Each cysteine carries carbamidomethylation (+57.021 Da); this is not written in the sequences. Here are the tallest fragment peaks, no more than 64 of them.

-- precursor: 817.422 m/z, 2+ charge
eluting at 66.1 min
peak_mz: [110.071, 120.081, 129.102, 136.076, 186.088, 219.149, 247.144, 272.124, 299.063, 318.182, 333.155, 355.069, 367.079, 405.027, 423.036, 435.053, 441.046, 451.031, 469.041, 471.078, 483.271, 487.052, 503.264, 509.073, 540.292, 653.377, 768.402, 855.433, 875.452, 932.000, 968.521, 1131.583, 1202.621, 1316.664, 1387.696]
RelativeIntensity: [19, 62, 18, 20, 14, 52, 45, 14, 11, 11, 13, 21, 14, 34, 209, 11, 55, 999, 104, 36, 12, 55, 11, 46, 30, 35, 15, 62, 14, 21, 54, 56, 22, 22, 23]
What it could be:
1. VFANAYLSDLGGCIK[Label:13C(6)] (99%)
PTMs: a heavy SILAC label on K15
Molecular formula: C67[13C]6H114N18O22S
Monoisotopic mass: 1632.8277 Da
Share of listed intensity explained: 24%
Cleavages seen: 10 of 14
Source protein: Aldehyde dehydrogenase 1A1 (Aldh1a1, P24549)
Protein positions: 114-128
Observed mass: 1632.829 Da
Peak annotations:
- imm F, 120.081
- imm Y, 136.076
- a2, 219.149
- b2, 247.144
- b3, 318.182
- internal FAN, 333.155
- y4, 483.271
- b5, 503.264
- y5, 540.292
- y6, 653.377
- y7, 768.402
- y8, 855.433
- y9, 968.521
- y10, 1131.583
- y11, 1202.621
- y12, 1316.664
- y13, 1387.696

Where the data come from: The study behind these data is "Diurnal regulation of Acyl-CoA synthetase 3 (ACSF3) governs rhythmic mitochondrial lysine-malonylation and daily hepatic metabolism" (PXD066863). The sample under study is from Mus musculus. The sample: material: liver; genotype: Acsf3 knockdown (sh-Acsf3); time: 21 hour; extract: anti-malonyl-lysine antibody enrichment; spike-in: heavy SILAC liver reference mix. Peptides were produced with trypsin as the protease. The instrument was Orbitrap Exploris 480, and the fragmentation method was HCD.